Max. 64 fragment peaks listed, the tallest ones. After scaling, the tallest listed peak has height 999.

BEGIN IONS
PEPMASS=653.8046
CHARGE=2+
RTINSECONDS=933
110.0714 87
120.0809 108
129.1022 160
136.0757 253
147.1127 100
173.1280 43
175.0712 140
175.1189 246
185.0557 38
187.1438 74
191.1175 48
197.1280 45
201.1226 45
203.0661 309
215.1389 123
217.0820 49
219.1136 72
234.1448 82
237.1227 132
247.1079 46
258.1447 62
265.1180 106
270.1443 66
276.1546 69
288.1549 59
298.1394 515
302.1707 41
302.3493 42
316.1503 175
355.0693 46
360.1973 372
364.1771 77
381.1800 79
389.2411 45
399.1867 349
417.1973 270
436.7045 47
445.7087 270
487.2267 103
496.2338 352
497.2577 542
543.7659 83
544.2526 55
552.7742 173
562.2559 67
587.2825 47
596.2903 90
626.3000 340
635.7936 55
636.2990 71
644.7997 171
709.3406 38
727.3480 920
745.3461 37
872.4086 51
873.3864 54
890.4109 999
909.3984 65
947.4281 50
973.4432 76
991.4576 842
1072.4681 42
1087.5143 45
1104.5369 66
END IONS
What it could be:
1. DSLTYTEHGQR (confident, 99%)
Mods: none | Bond coverage: 9 of 10 | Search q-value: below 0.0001 | Precursor neutral mass: 1305.595 Da | Order not fixed by the main ion series: G9-Q10
Matched peaks:
175.1189: y1
360.1973: y3
497.2577: y4
626.3000: y5
727.3480: y6
364.1771: y6(2+)
890.4109: y7
445.7087: y7(2+)
991.4576: y8
496.2338: y8(2+)
1104.5369: y9
552.7742: y9(2+)
596.2903: y10(2+)
203.0661: b2
316.1503: b3
417.1973: b4
709.3406: y6-18
872.4086: y7-18
873.3864: y7-17
436.7045: y7-18(2+)
973.4432: y8-18
487.2267: y8-18(2+)
1087.5143: y9-17
543.7659: y9-18(2+)
587.2825: y10-18(2+)
185.0557: b2-18
298.1394: b3-18
399.1867: b4-18
562.2559: b5-18
175.0712: a2
288.1549: a3
644.7997: prec-18(2+)
173.1280: internal-SL-28
187.1438: internal-LT-28
197.1280: internal-LT-18
201.1226: internal-SL
215.1389: internal-LT
237.1227: internal-TY-28
247.1079: internal-TY-18
265.1180: internal-TY
302.1707: internal-SLT
110.0714: immonium H
136.0757: immonium Y

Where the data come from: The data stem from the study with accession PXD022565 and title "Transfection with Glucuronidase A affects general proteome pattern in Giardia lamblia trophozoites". Taxonomy: Giardia duodenalis assemblage B. Sample details: strain: WBC6; material: trophozoites; genotype: wild type (untransfected); medium: modified TYI-S-33. Enzymatic digestion was performed using trypsin. These are HCD spectra acquired on Q Exactive HF.